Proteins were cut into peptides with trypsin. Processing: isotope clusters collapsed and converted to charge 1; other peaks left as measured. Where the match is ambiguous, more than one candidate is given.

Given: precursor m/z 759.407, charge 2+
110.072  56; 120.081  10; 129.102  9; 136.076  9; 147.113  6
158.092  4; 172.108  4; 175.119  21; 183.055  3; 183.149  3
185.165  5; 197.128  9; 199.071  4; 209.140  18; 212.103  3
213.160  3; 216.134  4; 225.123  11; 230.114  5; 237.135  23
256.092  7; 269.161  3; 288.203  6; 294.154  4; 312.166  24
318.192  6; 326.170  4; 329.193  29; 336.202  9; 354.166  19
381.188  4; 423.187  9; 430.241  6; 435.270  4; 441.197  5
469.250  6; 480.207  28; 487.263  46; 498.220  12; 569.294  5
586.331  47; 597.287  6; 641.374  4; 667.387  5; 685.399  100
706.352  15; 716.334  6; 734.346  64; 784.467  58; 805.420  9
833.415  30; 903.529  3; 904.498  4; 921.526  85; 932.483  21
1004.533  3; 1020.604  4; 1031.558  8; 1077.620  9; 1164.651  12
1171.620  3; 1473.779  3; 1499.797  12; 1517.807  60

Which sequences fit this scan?
[Gln->pyro-Glu]-QLESGVHVVVGTPGR, very strong, 99%

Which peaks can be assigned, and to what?
- y1, 175.119
- y3, 329.193
- y4, 430.241
- y5, 487.263
- y6, 586.331
- y7, 685.399
- y8, 784.467
- y9, 921.526
- y10, 1020.604
- y11, 1077.620
- y12, 1164.651
- b2, 225.123
- b3, 354.166
- b4, 441.197
- b5, 498.220
- b6, 597.287
- b7, 734.346
- b8, 833.415
- b9, 932.483
- b10, 1031.558
- y1-NH3, 158.092
- y3-NH3, 312.166
- y5-H2O, 469.250
- y7-H2O, 667.387
- y9-NH3, 904.498
- b4-H2O, 423.187
- b5-H2O, 480.207
- b7-H2O, 716.334
- b12-H2O, 1171.620
- a2, 197.128
- a3, 326.170
- a6, 569.294
- a7, 706.352
- a8, 805.420
- precursor, 1517.807
- internal VH-CO, 209.140
- internal VH, 237.135
- internal GVH, 294.154
- internal VHV, 336.202
- internal SGVH, 381.188
- internal VHVV, 435.270
- Imm-H, 110.072

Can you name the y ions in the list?
y1, y3, y4, y5, y6, y7, y8, y9, y10, y11 and y12.

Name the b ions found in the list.
b2, b3, b4, b5, b6, b7, b8, b9 and b10.

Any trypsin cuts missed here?
Zero missed sites.